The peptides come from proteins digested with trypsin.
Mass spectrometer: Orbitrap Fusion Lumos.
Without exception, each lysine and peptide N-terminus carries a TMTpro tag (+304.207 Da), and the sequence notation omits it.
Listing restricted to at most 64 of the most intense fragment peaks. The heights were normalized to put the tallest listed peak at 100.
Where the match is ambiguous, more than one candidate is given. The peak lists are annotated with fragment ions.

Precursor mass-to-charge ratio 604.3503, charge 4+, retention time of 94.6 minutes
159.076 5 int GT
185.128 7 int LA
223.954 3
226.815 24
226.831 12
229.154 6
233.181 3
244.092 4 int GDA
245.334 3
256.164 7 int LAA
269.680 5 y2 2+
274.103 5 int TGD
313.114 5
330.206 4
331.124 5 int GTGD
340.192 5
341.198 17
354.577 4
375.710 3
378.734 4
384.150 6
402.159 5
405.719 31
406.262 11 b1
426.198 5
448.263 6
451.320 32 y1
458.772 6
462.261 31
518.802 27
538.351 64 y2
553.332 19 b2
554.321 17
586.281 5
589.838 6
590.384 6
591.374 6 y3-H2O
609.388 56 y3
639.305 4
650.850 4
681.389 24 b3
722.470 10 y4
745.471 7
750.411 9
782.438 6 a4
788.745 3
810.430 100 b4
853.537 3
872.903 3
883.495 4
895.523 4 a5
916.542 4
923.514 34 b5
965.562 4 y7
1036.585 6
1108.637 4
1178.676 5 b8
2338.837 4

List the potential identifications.
1. TFQEILAALGTGDALASK (99%)